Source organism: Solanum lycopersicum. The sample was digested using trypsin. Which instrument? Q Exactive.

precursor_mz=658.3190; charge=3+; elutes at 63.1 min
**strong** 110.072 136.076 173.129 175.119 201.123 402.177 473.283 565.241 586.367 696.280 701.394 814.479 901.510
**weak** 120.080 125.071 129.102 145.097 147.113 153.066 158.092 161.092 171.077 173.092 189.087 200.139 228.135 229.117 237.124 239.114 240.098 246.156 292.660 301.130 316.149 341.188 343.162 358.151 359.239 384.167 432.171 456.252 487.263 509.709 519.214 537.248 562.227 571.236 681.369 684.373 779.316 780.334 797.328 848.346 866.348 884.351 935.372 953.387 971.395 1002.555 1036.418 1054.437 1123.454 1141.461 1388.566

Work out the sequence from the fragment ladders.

Given a precursor m/z of 658.3190 and a charge of 3+, the neutral mass equals 1971.935 Da.

Here is the y series, read from the C-terminus and starting from water plus a proton (19.018):
y1 175.119: +156.101 = R
y2 246.156: +71.037 = A
y3 359.239: +113.083 = L/I
y4 473.283: +114.044 = N
y5 586.367: +113.084 = L/I
y6 701.394: +115.027 = D
y7 814.479: +113.085 = L/I
y8 901.510: +87.031 = S
y9 1002.555: +101.045 = T
Spacing between the final y ion and MH+: 970.39 = a gap, not read here

b series, read from the N-terminus, starting from a proton (1.007):
b? 402.177: +401.170 = a gap, not read here
b? 565.241: +163.064 = Y
b? 696.280: +131.039 = M
b? 797.328: +101.048 = T
b? 971.395: +174.067 = tentatively S + S

So far the sequence reads {401.170}YMT{174.067}TSLDLNLAR, with masses in place of the unread parts. Any L could be I.

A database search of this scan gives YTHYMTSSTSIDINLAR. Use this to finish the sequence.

The gap of 401.170 is YTH, calculated 401.170.
The gap of 174.067 is SS, calculated 174.064.
The whole peptide comes to 1971.936 Da, against 1971.935 measured.

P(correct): 0.99
Annotation: 175.119 (y1+) | 246.156 (y2+) | 359.239 (y3+) | 473.283 (y4+) | 586.367 (y5+) | 701.394 (y6+) | 814.479 (y7+) | 901.510 (y8+) | 1002.555 (y9+) | 402.177 (b3+) | 565.241 (b4+) | 696.280 (b5+) | 797.328 (b6+) | 971.395 (b8+) | 158.092 (y1-NH3+) | 456.252 (y4-NH3+) | 684.373 (y6-NH3+) | 384.167 (b3-H2O+) | 779.316 (b6-H2O+) | 866.348 (b7-H2O+) | 953.387 (b8-H2O+) | 1054.437 (b9-H2O+) | 1141.461 (b10-H2O+) | 571.236 (b10-H2O++) | 237.124 (a2+) | 537.248 (a4+) | 161.092 (TS-CO internal) | 171.077 (TS-H2O internal) | 173.129 (SI-CO internal) | 189.087 (TS internal) | 200.139 (IN-CO internal) | 201.123 (SI internal) | 228.135 (IN internal) | 229.117 (ID internal) | 239.114 (TH internal) | 301.130 (HY internal) | 316.149 (SID internal) | 343.162 (DIN internal) | 432.171 (HYM internal) | 110.072 (imm(H)) | 136.076 (imm(Y))